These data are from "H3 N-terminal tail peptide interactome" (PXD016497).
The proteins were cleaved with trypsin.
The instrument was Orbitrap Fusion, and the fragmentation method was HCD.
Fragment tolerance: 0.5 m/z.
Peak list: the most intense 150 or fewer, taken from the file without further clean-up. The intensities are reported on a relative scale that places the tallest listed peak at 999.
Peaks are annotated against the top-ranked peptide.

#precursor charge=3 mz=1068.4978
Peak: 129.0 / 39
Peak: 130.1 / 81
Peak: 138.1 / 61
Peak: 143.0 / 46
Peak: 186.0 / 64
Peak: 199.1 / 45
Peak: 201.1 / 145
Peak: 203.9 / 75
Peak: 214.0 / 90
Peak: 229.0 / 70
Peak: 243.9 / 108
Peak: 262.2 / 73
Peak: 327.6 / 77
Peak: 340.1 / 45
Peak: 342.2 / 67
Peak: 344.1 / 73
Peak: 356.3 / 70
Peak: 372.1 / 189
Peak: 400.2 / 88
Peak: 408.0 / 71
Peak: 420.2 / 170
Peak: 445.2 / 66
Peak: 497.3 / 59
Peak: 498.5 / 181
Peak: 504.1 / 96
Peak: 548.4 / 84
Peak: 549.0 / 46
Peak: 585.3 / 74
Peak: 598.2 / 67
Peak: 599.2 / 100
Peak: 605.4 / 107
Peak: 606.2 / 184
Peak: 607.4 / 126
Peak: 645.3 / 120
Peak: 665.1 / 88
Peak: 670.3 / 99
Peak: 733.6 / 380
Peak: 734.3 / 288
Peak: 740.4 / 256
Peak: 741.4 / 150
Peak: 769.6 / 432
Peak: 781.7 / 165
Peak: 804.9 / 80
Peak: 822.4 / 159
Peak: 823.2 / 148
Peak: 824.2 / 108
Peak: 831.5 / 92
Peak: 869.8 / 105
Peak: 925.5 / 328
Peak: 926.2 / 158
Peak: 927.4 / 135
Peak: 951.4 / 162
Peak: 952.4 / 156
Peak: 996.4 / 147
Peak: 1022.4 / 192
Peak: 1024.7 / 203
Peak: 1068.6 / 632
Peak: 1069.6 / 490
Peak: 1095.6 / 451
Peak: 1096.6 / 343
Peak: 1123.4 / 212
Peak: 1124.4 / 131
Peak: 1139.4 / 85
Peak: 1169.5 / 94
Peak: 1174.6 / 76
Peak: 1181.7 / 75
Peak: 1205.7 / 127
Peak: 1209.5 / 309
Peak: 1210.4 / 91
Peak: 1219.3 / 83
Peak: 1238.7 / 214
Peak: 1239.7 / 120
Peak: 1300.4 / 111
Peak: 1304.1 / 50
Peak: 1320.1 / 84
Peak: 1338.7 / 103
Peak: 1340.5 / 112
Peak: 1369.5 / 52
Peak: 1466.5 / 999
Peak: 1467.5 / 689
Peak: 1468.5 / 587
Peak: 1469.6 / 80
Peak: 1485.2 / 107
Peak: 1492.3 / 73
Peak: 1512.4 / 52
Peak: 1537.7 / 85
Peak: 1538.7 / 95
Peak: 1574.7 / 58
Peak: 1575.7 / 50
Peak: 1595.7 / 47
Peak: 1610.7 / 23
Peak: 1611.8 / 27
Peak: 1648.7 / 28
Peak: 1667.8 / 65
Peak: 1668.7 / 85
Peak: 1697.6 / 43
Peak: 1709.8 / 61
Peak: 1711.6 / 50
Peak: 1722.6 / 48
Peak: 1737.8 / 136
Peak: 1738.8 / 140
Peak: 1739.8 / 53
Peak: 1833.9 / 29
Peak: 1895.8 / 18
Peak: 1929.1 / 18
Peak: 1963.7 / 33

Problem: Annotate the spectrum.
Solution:
  199.1 a2
  262.2 y2
  342.2 b3
  420.2 y4
  548.4 b10++
  605.4 b11++
  606.2 y6
  670.3 b12++
  733.6 y14++ or b13++
  740.4 b6
  741.4 b6 M+1
  769.6 b14++
  804.9 b15++
  822.4 y8
  869.8 y17++ or b16++
  925.5 b8
  951.4 y9
  996.4 b9
  1022.4 y10
  1095.6 b10
  1096.6 b10 M+1
  1123.4 y11
  1124.4 y11 M+1
  1181.7 a11
  1209.5 b11
  1210.4 b11 M+1
  1338.7 b12
  1369.5 y13
  1466.5 y14
  1467.5 y14 M+1
  1537.7 b14
  1538.7 b14 M+1
  1595.7 y15
  1648.7 y16-H2O
  1737.8 y17 or b16

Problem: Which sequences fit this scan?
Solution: ILDRLEGQAVNEQAAEPMDTAESEGEASSR (confidence 99%)

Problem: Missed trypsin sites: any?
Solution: The enzyme failed to cut after R4, giving a count of 1.

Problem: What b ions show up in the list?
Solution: b3, b6, b8, b9, b10, b11, b12, b14 and b15.